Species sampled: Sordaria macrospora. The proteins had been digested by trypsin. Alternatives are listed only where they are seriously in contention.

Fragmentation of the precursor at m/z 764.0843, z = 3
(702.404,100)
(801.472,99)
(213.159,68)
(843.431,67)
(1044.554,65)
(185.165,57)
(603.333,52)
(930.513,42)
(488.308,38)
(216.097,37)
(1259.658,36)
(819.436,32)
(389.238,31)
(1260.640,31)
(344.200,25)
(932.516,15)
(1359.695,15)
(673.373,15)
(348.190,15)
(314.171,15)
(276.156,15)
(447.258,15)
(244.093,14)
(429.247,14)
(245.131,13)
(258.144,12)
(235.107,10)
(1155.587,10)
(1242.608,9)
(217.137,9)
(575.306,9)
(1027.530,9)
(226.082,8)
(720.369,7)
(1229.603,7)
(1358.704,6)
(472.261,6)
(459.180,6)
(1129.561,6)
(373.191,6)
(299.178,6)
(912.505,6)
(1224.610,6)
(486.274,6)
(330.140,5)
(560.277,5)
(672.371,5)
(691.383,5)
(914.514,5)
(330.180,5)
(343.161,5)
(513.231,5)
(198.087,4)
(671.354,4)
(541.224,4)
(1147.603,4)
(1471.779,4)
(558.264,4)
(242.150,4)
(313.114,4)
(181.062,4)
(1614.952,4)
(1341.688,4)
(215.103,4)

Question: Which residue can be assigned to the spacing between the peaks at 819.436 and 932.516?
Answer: Observed difference: 113.080. Matching residue: leucine or isoleucine (L/I). Residue mass: 113.084.

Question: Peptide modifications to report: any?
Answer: No, none to report.

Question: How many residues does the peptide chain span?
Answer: A total of 20 residues.

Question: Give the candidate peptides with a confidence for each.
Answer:
  VLMLQSFLVSQNEVVDVLEK - 99%

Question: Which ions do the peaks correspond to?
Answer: 276.156 y(2) | 389.238 y(3) | 488.308 y(4) | 603.333 y(5) | 702.404 y(6) | 801.472 y(7) | 930.513 y(8) | 1044.554 y(9) | 1259.658 y(11) | 1358.704 y(12) | 1471.779 y(13) | 213.159 b(2) | 344.200 b(3) | 672.371 b(6) | 819.436 b(7) | 932.516 b(8) | 258.144 y(2)-18 | 912.505 y(8)-18 | 1027.530 y(9)-17 | 1155.587 y(10)-17 | 1242.608 y(11)-17 | 1341.688 y(12)-17 | 671.354 y(12)-17^2 | 914.514 b(8)-18 | 185.165 a(2) | 198.087 int(QS-18) | 215.103 int(VD) | 216.097 int(QS) | 217.137 int(LM-28) | 226.082 int(NE-18) | 235.107 int(SF) | 242.150 int(LQ) | 244.093 int(NE) | 245.131 int(LM) | 314.171 int(VVD) | 330.140 int(SQN) | 330.180 int(SFL-18) | 343.161 int(NEV) | 348.190 int(SFL) | 373.191 int(MLQ) | 447.258 int(SFLV) | 459.180 int(SQNE) | 486.274 int(LMLQ)